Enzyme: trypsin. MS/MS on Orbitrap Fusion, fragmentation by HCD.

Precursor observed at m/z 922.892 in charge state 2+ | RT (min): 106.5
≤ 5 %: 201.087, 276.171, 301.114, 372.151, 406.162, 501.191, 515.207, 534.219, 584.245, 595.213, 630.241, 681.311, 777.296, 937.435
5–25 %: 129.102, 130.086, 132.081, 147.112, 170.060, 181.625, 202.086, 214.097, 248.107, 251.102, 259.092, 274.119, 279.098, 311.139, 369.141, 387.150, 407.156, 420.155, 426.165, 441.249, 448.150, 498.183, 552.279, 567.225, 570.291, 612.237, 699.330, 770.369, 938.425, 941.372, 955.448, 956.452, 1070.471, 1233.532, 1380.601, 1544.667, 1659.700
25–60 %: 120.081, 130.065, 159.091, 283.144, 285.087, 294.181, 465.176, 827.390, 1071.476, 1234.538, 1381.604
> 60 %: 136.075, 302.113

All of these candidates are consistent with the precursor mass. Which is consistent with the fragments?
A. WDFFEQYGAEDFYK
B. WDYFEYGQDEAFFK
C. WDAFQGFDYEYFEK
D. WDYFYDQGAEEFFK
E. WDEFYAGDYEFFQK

D, peptide WDYFYDQGAEEFFK. b and y ions matched: 2 for A, 8 for B, 2 for C, 14 for D and 2 for E.

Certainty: 99%
Labelled peaks:
- 120.081: imm. F
- 129.102: y1-H2O
- 130.086: y1-NH3
- 136.075: imm. Y
- 147.112: y1
- 159.091: imm. W
- 201.087: int. AE
- 251.102: int. DY-CO
- 259.092: int. EE
- 274.119: a2
- 276.171: y2-H2O
- 279.098: int. DY
- 283.144: int. YF-CO
- 294.181: y2
- 301.114: int. DQG
- 302.113: b2
- 311.139: int. YF
- 372.151: int. DQGA
- 387.150: int. GAEE
- 406.162: int. EEF
- 407.156: int. YDQ
- 426.165: int. DYF
- 441.249: y3
- 465.176: b3
- 552.279: y4-H2O
- 570.291: y4
- 584.245: a4
- 612.237: b4
- 681.311: y5-H2O
- 699.330: y5
- 770.369: y6
- 827.390: y7
- 937.435: y8-H2O
- 938.425: y8-NH3
- 955.448: y8
- 956.452: y8 iso1
- 1070.471: y9
- 1071.476: y9 iso1
- 1233.532: y10
- 1380.601: y11